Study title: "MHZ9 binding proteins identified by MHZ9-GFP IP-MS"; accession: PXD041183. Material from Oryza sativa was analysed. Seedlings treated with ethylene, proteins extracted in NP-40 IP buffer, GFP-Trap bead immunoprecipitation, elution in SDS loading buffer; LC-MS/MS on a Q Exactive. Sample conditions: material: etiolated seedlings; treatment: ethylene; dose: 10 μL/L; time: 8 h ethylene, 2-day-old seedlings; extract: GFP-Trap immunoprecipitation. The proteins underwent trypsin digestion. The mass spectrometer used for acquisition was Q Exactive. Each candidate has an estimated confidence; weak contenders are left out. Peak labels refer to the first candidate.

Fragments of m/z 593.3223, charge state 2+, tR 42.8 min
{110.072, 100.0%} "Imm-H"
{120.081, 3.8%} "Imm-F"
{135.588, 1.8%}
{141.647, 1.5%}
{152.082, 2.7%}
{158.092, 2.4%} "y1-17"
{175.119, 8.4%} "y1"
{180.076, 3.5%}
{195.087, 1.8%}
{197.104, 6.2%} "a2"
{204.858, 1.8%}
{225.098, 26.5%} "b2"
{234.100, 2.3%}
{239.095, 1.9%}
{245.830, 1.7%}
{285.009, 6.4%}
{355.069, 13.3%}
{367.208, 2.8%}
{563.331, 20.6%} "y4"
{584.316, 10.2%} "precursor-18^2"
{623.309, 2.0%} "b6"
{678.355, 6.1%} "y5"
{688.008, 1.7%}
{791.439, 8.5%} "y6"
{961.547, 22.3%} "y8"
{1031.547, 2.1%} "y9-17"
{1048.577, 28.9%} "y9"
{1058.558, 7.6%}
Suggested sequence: HSGIIDIQFR (firm)
Precursor error: -0.1 ppm
Matched intensity: 83%
Cleavages seen: 6 of 9
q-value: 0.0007
Order not shown by the fragments: G3-I4, I7-F9